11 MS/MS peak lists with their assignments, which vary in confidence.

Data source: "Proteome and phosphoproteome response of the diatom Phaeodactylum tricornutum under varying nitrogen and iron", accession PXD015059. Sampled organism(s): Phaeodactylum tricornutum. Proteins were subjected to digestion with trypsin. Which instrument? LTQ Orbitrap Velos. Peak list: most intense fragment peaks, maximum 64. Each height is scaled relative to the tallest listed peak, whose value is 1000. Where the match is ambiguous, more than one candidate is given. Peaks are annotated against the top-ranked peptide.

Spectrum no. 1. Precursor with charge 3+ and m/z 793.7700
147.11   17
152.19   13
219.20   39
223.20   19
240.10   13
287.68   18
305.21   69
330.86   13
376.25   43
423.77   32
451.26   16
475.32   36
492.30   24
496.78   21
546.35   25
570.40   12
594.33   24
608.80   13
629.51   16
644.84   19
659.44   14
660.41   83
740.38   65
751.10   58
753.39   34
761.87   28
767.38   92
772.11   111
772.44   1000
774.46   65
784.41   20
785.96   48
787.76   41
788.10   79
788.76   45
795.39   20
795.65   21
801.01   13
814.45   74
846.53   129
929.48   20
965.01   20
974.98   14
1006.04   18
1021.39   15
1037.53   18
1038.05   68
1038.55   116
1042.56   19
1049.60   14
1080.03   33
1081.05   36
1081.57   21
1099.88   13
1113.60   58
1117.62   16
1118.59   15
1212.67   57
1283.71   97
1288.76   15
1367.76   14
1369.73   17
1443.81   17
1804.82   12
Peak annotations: y5 at 846.53, y5^2 at 423.77, y6^2 at 492.30, y8^2 at 594.33, y9^2 at 644.84, b12^2 at 767.38, b16^2 at 965.01, y7-NH3 at 1113.60, y10-H2O at 1369.73, y14-H2O^2 at 929.48, parent-CH4SO^3 at 772.44, parent-H2O^3 at 787.76, parent-NH3^3 at 788.10, cleaved tag at 305.21
Best candidate: [iTRAQ8plex]-GAAEM[Oxidation]VLVTGM[Oxidation]HPGQLK[iTRAQ8plex] - 0.90
Elemental formula: C89[13C]14H175N27[15N]2O30S2
Precursor mass error: -1.2 ppm
Explained intensity: 50%
Species: Phaeodactylum tricornutum
Neutral mass: 2378.288 Da
Stretches of unproven order: G1-V8, G10-M11, P13-L16

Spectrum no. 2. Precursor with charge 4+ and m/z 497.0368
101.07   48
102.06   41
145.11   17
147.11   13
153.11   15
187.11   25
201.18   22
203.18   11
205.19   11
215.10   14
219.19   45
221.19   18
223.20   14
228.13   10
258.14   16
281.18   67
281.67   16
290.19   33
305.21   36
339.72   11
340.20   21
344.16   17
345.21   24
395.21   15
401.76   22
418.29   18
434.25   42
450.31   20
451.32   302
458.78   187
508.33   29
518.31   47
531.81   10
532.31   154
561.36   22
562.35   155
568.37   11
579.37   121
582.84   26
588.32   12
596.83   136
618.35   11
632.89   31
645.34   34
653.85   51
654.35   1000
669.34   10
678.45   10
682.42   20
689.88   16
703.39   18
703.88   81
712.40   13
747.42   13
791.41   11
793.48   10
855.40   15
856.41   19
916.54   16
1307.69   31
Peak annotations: y1 at 451.32, y2 at 579.37, y2^2 at 290.19, y3 at 678.45, y3^2 at 339.72, y4 at 793.48, b1 at 418.29, b3^2 at 345.21, b4^2 at 401.76, b5 at 916.54, b5^2 at 458.78, b6^2 at 532.31, b7^2 at 596.83, b8 at 1307.69, b8^2 at 654.35, b9^2 at 703.88, y2-H2O at 561.36, y2-NH3 at 562.35, y2-NH3^2 at 281.67, b7-NH3^2 at 588.32, b8-H2O^2 at 645.34, int. DV-CO at 187.11, int. DV at 215.10, int. IN at 228.13, immonium Q at 101.07, immonium E at 102.06, cleaved tag at 305.21
Best candidate: [iTRAQ8plex]-LRDINFEDVQK[iTRAQ8plex] - 0.99
Elemental formula: C74[13C]14H145N23[15N]2O26
Precursor mass error: -1.1 ppm
Explained intensity: 78%
Species: Phaeodactylum tricornutum
Neutral mass: 1984.118 Da
Stretches of unproven order: R2-D3

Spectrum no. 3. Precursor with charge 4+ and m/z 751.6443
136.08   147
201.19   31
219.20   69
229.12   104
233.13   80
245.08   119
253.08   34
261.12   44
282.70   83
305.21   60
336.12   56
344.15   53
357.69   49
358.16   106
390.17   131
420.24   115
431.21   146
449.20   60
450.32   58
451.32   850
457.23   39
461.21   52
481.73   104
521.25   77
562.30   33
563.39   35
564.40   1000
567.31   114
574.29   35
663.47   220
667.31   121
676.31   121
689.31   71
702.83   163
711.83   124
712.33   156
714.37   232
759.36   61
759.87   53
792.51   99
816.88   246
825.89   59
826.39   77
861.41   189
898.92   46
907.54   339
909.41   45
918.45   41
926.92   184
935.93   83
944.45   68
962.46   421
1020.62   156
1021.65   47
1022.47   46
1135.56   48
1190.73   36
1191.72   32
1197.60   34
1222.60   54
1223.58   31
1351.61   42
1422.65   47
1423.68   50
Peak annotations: y1 at 451.32, y2 at 564.40, y2^2 at 282.70, y3 at 663.47, y4 at 792.51, y5 at 907.54, y6 at 1020.62, y8 at 1190.73, b1 at 420.24, b2 at 567.31, b3 at 714.37, b4 at 861.41, b5 at 962.46, b8 at 1351.61, b9 at 1422.65, b5-H2O at 944.45, int. LD at 229.12, int. PY-CO at 233.13, int. DE at 245.08, int. PY at 261.12, int. DEV at 344.15, int. IDE at 358.16, int. PYE at 390.17, int. LDYG at 449.20, int. IDEV at 457.23, int. PYEALD at 689.31, immonium Y at 136.08
Best candidate: [iTRAQ8plex]-DFFM[Oxidation]TPYEALDYGIIDEVIK[iTRAQ8plex] - 0.99
Elemental formula: C126[13C]14H211N27[15N]2O41S
Precursor mass error: +1.1 ppm
Explained intensity: 64%
Species: Phaeodactylum tricornutum
Neutral mass: 3002.548 Da
Stretches of unproven order: P6-E8, L10-Y12, G13-I14

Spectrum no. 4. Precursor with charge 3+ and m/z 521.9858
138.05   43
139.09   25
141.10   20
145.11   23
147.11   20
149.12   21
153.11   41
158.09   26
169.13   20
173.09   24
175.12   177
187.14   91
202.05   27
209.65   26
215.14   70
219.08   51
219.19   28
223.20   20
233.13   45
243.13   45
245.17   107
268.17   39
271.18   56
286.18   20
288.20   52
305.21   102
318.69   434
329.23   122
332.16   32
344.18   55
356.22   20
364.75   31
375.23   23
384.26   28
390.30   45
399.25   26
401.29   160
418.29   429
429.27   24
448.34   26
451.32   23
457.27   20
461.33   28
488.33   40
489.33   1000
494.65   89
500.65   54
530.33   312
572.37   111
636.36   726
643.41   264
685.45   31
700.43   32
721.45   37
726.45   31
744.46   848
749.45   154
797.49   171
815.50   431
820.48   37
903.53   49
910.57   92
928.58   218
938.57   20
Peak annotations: y1 at 175.12, y2 at 288.20, y3 at 401.29, y4 at 530.33, y5 at 643.41, y6 at 744.46, y7 at 815.50, y8 at 928.58, b1 at 418.29, b2 at 489.33, b3 at 636.36, b4 at 749.45, b5 at 820.48, y1-NH3 at 158.09, y2-NH3 at 271.18, y3-NH3 at 384.26, y6-H2O at 726.45, y7-H2O at 797.49, y7-H2O^2 at 399.25, y8-H2O at 910.57, b3-CH4SO at 572.37, b4-CH4SO at 685.45, b6-H2O at 903.53, a1 at 390.30, a2 at 461.33, a4 at 721.45, parent-CH4SO^3 at 500.65, int. AT at 173.09, int. TL-CO at 187.14, int. TL at 215.14, int. AM[Oxidation] at 219.08, int. LE at 243.13, int. LAT-H2O at 268.17, int. LAT at 286.18, int. AM[Oxidation]L at 332.16, int. TLE at 344.18, int. LEL at 356.22, int. TLEL at 457.27
Best candidate: [iTRAQ8plex]-LAM[Oxidation]LATLELLR - 0.99
Elemental formula: C63[13C]7H126N17[15N]O19S
Precursor mass error: -1.1 ppm
Explained intensity: 81%
Neutral mass: 1562.936 Da
Stretches of unproven order: none

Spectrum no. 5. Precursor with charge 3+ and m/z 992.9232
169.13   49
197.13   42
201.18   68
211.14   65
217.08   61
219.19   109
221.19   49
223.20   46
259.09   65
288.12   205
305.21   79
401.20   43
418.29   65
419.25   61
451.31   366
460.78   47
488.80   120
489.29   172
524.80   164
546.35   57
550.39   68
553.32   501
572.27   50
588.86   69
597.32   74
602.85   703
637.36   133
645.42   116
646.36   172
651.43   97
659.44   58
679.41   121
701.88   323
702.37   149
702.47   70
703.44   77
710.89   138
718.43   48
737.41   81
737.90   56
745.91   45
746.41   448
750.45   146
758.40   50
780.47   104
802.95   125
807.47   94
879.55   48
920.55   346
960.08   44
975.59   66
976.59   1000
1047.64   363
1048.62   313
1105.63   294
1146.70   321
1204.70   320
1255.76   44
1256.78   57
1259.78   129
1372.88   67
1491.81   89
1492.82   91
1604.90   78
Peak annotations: y1 at 451.31, y2 at 550.39, y3 at 651.43, y4 at 780.47, y5 at 879.55, y6 at 976.59, y6^2 at 488.80, y7 at 1047.64, y8 at 1146.70, y9 at 1259.78, y10 at 1372.88, b1 at 419.25, b3 at 679.41, b4 at 750.45, b5 at 807.47, b6 at 920.55, b8 at 1048.62, b9 at 1105.63, b10 at 1204.70, b13 at 1491.81, b14 at 1604.90, int. PV-CO at 169.13, int. PV at 197.13, int. SE at 217.08, int. SEA at 288.12, int. SEAL at 401.20, b13+i at 1492.82
Best candidate: [iTRAQ8plex]-NFIAGLGAGVSEALLIVAPVETVK[iTRAQ8plex] - 0.99
Elemental formula: C123[13C]14H230N32[15N]2O38
Precursor mass error: -1.4 ppm
Explained intensity: 52%
Species: Phaeodactylum tricornutum
Neutral mass: 2975.748 Da
Stretches of unproven order: F2-I3, G7-A8, S11-A13

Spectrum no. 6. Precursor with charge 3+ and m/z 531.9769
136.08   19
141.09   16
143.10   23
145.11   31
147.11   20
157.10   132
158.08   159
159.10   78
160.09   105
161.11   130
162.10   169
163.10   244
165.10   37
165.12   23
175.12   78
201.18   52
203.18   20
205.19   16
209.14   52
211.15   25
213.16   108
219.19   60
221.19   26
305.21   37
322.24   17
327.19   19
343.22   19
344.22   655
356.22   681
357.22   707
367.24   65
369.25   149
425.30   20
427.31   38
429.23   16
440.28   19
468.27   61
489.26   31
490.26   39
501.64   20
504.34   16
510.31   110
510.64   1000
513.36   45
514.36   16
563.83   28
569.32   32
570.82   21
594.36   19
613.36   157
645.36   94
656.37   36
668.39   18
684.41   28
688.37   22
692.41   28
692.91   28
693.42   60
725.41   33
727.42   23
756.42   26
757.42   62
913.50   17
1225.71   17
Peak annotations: y1 at 175.12, y7^2 at 563.83, b1 at 468.27, b2 at 569.32, b3 at 668.39, a1 at 440.28, parent-CH4SO^3 at 510.64, immonium Y at 136.08, cleaved tag at 305.21
Best candidate: [iTRAQ8plex]-YTVTAM[Oxidation]K[iTRAQ8plex]R - 0.90
Elemental formula: C56[13C]14H120N18[15N]2O19S
Precursor mass error: -5.1 ppm
Explained intensity: 21%
Species: Phaeodactylum tricornutum
Neutral mass: 1592.909 Da
Stretches of unproven order: T4-K7

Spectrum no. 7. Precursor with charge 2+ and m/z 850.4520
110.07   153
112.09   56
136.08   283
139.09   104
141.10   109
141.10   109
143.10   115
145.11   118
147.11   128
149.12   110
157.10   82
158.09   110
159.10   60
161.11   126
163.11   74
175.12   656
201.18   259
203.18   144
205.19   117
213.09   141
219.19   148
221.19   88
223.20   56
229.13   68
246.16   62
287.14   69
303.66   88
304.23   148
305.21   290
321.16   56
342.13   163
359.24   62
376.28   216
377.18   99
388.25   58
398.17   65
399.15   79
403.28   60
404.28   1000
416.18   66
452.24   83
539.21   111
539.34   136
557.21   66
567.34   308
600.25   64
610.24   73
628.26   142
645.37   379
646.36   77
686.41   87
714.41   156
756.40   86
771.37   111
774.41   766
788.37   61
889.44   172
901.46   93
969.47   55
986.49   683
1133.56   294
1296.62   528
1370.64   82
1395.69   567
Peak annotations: y1 at 175.12, y2 at 246.16, y3 at 359.24, y7 at 645.37, y8 at 774.41, y9 at 889.44, y10 at 986.49, y11 at 1133.56, y12 at 1296.62, b1 at 404.28, b2 at 567.34, b3 at 714.41, y1-NH3 at 158.09, y2-NH3 at 229.13, y8-H2O at 756.40, y10-NH3 at 969.47, a1 at 376.28, a2 at 539.34, a3 at 686.41, int. PD at 213.09, int. GSAA at 287.14, int. PDE at 342.13, int. PDEG at 399.15, immonium R-NH3 at 112.09, immonium Y at 136.08
Best candidate: [iTRAQ8plex]-VYFPDEGSAALAR - 0.99
Elemental formula: C70[13C]7H118N19[15N]O23
Precursor mass error: +0.6 ppm
Explained intensity: 59%
Species: Phaeodactylum tricornutum
Neutral mass: 1698.889 Da
Stretches of unproven order: G7-A10

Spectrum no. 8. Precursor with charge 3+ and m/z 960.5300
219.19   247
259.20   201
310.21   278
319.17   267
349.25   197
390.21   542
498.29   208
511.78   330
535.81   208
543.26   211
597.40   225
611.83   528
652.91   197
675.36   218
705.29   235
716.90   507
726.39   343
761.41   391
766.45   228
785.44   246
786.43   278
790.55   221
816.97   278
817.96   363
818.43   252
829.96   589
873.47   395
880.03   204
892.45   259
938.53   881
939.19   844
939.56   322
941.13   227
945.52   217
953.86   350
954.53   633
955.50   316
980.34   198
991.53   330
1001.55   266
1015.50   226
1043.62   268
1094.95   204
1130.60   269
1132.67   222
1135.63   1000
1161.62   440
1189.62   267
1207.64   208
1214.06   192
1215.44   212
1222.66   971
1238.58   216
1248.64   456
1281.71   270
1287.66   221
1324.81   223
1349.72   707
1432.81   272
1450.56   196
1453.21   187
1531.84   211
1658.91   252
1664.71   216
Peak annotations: y3 at 319.17, y4 at 390.21, b8 at 1135.63, b9 at 1222.66, b11 at 1432.81, y8-H2O at 873.47, parent-H2O^3 at 954.53
Best candidate: [iTRAQ8plex]-GTLM[Oxidation]ELGISPIVTSGLVM[Oxidation]QLLAGSR - 0.60
Neutral mass: 2878.568 Da

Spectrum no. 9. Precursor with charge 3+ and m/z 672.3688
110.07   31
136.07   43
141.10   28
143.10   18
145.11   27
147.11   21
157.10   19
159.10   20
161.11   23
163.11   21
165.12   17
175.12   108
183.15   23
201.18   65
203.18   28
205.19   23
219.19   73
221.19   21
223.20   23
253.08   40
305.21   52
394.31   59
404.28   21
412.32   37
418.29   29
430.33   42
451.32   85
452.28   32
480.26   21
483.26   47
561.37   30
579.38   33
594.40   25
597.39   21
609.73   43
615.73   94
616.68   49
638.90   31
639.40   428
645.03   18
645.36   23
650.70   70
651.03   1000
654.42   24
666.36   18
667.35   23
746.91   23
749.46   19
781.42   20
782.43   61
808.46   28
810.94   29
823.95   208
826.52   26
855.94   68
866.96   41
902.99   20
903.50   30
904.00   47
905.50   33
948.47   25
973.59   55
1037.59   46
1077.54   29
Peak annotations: y1 at 175.12, y4 at 480.26, y8^2 at 483.26, y13^2 at 746.91, y14^2 at 782.43, y9-NH3 at 1077.54, parent-CH4SO^3 at 651.03, parent-H2O^3 at 666.36, cleaved tag at 305.21
Best candidate: [iTRAQ8plex]-M[Oxidation]AATLIESLREFASR - 0.90
Elemental formula: C80[13C]7H147N24[15N]O27S
Precursor mass error: +1.1 ppm
Explained intensity: 35%
Species: Phaeodactylum tricornutum
Neutral mass: 2014.085 Da
Stretches of unproven order: A3-E7, S8-E11, F12-S14

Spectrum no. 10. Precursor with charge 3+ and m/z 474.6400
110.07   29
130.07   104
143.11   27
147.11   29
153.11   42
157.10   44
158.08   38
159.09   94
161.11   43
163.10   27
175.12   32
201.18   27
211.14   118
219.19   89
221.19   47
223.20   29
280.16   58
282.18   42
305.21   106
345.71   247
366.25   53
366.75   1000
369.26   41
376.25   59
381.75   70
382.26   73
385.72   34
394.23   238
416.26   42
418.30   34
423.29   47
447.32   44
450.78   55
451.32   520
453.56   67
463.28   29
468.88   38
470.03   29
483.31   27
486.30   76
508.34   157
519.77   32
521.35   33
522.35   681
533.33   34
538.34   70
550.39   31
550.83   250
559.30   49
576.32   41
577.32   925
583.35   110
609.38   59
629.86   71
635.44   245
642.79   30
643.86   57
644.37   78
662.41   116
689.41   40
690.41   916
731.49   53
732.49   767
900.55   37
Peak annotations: y1 at 451.32, y2 at 522.35, y3 at 635.44, y4 at 732.49, y4^2 at 366.75, y5^2 at 423.29, b1 at 376.25, b2 at 463.28, b3 at 577.32, b4 at 690.41, b6 at 900.55, a4 at 662.41, int. LP at 211.14, int. PLA at 282.18, cleaved tag at 305.21
Best candidate: [iTRAQ8plex]-ASNLPLAK[iTRAQ8plex] - 0.90
Elemental formula: C50[13C]14H112N16[15N]2O17
Precursor mass error: +8.3 ppm
Explained intensity: 64%
Species: Phaeodactylum tricornutum
Neutral mass: 1420.898 Da
Stretches of unproven order: none

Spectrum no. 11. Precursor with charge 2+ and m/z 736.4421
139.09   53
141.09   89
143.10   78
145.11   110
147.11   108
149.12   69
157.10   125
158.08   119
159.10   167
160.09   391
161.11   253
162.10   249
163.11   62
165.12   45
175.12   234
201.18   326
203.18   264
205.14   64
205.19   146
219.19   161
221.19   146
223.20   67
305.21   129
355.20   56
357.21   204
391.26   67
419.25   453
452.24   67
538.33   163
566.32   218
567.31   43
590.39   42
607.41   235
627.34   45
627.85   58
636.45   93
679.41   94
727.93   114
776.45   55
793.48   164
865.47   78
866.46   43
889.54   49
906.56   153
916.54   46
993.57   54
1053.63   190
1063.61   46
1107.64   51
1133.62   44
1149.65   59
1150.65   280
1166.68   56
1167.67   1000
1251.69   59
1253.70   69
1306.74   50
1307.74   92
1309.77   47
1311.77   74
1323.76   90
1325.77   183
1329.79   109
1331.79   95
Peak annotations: y1 at 175.12, y2 at 607.41, y4 at 793.48, y5 at 906.56, y6 at 1053.63, b1 at 419.25, b2 at 566.32, b3 at 679.41, b5 at 865.47, y2-NH3 at 590.39, y4-NH3 at 776.45, y5-NH3 at 889.54, a1 at 391.26, a2 at 538.33, parent-NH3^2 at 727.93, cleaved tag at 305.21
Best candidate: [iTRAQ8plex]-NFLGEK[iTRAQ8plex]R - 0.98
Elemental formula: C52[13C]14H110N18[15N]2O17
Precursor mass error: -4.9 ppm
Explained intensity: 28%
Species: Phaeodactylum tricornutum
Neutral mass: 1470.870 Da
Stretches of unproven order: G4-E5